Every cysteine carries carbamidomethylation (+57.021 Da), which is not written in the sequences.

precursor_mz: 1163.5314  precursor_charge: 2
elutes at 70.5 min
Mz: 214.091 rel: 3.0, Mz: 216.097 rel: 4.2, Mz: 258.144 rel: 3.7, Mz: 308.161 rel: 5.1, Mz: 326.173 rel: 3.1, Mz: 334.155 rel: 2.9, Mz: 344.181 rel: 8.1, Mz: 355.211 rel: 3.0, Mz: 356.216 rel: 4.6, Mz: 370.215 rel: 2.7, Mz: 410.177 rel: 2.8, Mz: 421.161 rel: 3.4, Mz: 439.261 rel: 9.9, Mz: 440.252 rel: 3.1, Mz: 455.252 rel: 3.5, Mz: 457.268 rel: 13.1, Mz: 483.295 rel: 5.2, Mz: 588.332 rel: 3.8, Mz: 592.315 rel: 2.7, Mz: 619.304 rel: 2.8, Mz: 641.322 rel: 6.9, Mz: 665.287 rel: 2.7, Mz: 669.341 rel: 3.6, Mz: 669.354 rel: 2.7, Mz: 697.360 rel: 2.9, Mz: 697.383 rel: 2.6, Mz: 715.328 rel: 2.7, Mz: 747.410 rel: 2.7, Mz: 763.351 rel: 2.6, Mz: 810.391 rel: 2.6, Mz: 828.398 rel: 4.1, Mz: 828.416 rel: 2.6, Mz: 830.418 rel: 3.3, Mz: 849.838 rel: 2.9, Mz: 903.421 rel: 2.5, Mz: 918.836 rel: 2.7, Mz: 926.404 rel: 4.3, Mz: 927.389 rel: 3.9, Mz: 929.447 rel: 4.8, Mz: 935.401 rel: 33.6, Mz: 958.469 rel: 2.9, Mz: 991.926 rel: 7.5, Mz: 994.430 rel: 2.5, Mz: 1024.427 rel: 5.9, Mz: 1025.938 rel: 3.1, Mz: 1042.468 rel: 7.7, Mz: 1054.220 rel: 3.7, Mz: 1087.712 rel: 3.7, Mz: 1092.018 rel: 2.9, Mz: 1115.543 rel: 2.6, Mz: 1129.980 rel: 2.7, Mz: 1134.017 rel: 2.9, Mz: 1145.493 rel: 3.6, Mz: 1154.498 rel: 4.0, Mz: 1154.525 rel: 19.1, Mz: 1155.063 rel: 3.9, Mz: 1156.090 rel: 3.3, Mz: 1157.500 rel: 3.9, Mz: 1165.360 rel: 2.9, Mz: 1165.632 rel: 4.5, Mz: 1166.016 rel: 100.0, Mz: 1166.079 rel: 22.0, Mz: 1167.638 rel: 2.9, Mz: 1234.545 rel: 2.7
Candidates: {"ELALP(+15.99)EGCNYAYTMLNDAHK": "speculative, 35%"}
Precursor neutral mass: 2325.048 Da
Explained peaks:
Mz: 214.091 rel: 3.0 annotation: unknown, Mz: 216.097 rel: 4.2 annotation: unknown, Mz: 258.144 rel: 3.7 annotation: unknown, Mz: 308.161 rel: 5.1 annotation: unknown, Mz: 326.173 rel: 3.1 annotation: unknown, Mz: 334.155 rel: 2.9 annotation: unknown, Mz: 344.181 rel: 8.1 annotation: unknown, Mz: 355.211 rel: 3.0 annotation: y_3, Mz: 356.216 rel: 4.6 annotation: unknown, Mz: 370.215 rel: 2.7 annotation: unknown, Mz: 410.177 rel: 2.8 annotation: unknown, Mz: 421.161 rel: 3.4 annotation: unknown, Mz: 439.261 rel: 9.9 annotation: unknown, Mz: 440.252 rel: 3.1 annotation: unknown, Mz: 455.252 rel: 3.5 annotation: unknown, Mz: 457.268 rel: 13.1 annotation: unknown, Mz: 483.295 rel: 5.2 annotation: unknown, Mz: 588.332 rel: 3.8 annotation: unknown, Mz: 592.315 rel: 2.7 annotation: unknown, Mz: 619.304 rel: 2.8 annotation: unknown, Mz: 641.322 rel: 6.9 annotation: unknown, Mz: 665.287 rel: 2.7 annotation: unknown, Mz: 669.341 rel: 3.6 annotation: b_6, Mz: 669.354 rel: 2.7 annotation: unknown, Mz: 697.360 rel: 2.9 annotation: y_6, Mz: 697.383 rel: 2.6 annotation: unknown, Mz: 715.328 rel: 2.7 annotation: unknown, Mz: 747.410 rel: 2.7 annotation: unknown, Mz: 763.351 rel: 2.6 annotation: unknown, Mz: 810.391 rel: 2.6 annotation: y_7-18, Mz: 828.398 rel: 4.1 annotation: y_7, Mz: 828.416 rel: 2.6 annotation: unknown, Mz: 830.418 rel: 3.3 annotation: unknown, Mz: 849.838 rel: 2.9 annotation: unknown, Mz: 903.421 rel: 2.5 annotation: unknown, Mz: 918.836 rel: 2.7 annotation: unknown, Mz: 926.404 rel: 4.3 annotation: unknown, Mz: 927.389 rel: 3.9 annotation: unknown, Mz: 929.447 rel: 4.8 annotation: y_8, Mz: 935.401 rel: 33.6 annotation: unknown, Mz: 958.469 rel: 2.9 annotation: unknown, Mz: 991.926 rel: 7.5 annotation: unknown, Mz: 994.430 rel: 2.5 annotation: unknown, Mz: 1024.427 rel: 5.9 annotation: unknown, Mz: 1025.938 rel: 3.1 annotation: unknown, Mz: 1042.468 rel: 7.7 annotation: y_18^2, Mz: 1054.220 rel: 3.7 annotation: unknown, Mz: 1087.712 rel: 3.7 annotation: unknown, Mz: 1092.018 rel: 2.9 annotation: unknown, Mz: 1115.543 rel: 2.6 annotation: unknown, Mz: 1129.980 rel: 2.7 annotation: unknown, Mz: 1134.017 rel: 2.9 annotation: unknown, Mz: 1145.493 rel: 3.6 annotation: b_10-18, Mz: 1154.498 rel: 4.0 annotation: unknown, Mz: 1154.525 rel: 19.1 annotation: precursor-18^2, Mz: 1155.063 rel: 3.9 annotation: unknown, Mz: 1156.090 rel: 3.3 annotation: unknown, Mz: 1157.500 rel: 3.9 annotation: unknown, Mz: 1165.360 rel: 2.9 annotation: unknown, Mz: 1165.632 rel: 4.5 annotation: unknown, Mz: 1166.016 rel: 100.0 annotation: unknown, Mz: 1166.079 rel: 22.0 annotation: unknown, Mz: 1167.638 rel: 2.9 annotation: unknown, Mz: 1234.545 rel: 2.7 annotation: b_11

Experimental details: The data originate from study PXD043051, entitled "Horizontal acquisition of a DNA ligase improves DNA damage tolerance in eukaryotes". The analysed material came from Adineta vaga. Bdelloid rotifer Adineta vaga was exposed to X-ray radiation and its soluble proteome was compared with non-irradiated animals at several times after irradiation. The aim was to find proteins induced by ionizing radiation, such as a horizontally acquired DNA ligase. Conditions of this sample: material: whole animal soluble protein extract. Peptides were generated by digestion with trypsin. These spectra were measured on timsTOF Pro.